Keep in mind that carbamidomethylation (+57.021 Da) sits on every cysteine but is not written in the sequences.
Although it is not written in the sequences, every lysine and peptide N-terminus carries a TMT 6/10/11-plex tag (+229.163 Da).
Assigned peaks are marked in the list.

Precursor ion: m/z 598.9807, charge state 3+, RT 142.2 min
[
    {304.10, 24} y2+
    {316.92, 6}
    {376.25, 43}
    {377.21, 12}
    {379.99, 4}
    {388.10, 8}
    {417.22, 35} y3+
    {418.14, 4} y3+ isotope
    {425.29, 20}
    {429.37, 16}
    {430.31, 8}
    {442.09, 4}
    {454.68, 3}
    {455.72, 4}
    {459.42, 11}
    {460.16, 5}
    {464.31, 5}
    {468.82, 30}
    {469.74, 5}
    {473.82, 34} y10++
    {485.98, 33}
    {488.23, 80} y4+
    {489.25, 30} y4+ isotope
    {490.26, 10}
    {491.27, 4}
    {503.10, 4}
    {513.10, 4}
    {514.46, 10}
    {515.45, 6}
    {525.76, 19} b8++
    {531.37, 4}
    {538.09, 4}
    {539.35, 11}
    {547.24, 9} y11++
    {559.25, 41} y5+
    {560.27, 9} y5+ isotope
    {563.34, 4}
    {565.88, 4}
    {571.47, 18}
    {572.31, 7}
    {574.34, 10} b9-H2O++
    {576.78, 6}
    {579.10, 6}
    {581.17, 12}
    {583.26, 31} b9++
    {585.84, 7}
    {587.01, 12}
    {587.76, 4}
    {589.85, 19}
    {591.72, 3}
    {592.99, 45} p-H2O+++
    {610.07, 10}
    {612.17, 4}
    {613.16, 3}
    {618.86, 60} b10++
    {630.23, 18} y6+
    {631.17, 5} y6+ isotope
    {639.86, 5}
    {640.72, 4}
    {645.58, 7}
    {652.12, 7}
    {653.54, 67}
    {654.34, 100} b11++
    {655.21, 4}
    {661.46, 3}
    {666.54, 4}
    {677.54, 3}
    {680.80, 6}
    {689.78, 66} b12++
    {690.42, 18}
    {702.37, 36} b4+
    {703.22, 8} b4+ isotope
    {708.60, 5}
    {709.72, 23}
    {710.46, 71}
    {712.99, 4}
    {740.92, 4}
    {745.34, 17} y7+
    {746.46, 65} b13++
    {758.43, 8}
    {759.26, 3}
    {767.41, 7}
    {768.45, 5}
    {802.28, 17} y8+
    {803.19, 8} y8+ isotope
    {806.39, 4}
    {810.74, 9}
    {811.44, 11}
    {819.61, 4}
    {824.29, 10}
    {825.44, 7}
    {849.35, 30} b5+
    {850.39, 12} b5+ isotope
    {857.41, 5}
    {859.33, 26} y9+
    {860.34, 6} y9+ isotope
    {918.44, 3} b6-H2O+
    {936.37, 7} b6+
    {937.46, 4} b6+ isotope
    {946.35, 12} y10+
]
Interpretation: VLEMFSGGDAAALER (0.99)
Chemical formula: C75[13C]4H128N19[15N]O25S; Intensity explained: 55%; Bonds covered: 10 of 14; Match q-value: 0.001; Source protein: Laminin subunit beta-2 (LAMB2, P55268); Residues: 726-740; Organism: Homo sapiens; Peptide ends: one end was not made by the enzyme

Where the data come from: The sample analysed here came from Homo sapiens. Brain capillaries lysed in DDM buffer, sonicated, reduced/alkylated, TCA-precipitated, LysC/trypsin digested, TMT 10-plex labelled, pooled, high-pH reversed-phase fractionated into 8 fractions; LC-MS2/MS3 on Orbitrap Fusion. Enzyme: trypsin. Tandem mass spectra were obtained on Orbitrap Fusion by means of CID fragmentation. Fragment tolerance: 0.5 m/z.